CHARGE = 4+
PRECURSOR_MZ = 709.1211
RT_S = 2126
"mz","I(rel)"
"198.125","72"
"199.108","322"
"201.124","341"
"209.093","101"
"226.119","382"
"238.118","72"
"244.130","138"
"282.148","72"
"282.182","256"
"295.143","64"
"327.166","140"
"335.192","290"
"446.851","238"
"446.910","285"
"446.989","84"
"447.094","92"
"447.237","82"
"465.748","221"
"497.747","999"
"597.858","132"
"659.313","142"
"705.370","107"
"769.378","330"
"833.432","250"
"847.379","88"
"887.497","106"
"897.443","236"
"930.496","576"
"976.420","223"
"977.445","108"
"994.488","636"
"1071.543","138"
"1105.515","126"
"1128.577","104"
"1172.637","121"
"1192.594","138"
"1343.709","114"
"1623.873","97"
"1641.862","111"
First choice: LSVGSVTSRPSTPTLGTPTPQTM[Oxidation]SVSTK (0.90)
Modified residues: oxidation on M23; Chemical formula: C119H205N33O44S; Precursor mass error: +0.5 ppm; Explained intensity: 68%; Bonds covered: 8 of 27; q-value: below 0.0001; Source protein: Transcription initiation factor TFIID subunit 9 (TAF9, Q16594); Residues: 148-175; Measured neutral mass: 2832.455 Da
Identified fragments: int PQ-CO 198.125; int TP 199.108; b2 201.124; int PQ 226.119; int SVG 244.130; b3-H2O 282.182; int TPQ 327.166; y3 335.192; y9-CH4SO++ 465.748; y9++ 497.747; y7 769.378; b9 887.497; y8 897.443; y9-CH4SO 930.496; y9 994.488; b12 1172.637; y11 1192.594; b17-H2O 1623.873; b17 1641.862

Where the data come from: Species: Homo sapiens. Recorded for this sample: strain: Flp-In T-REx HEK293; material: cell lysate; genotype: stable expression of EGFP-CALCOCO1; treatment: bait: EGFP-CALCOCO1; extract: GFP immunoprecipitate. Cleaved with trypsin. Peptides were fragmented with HCD and the spectra were recorded on Q Exactive.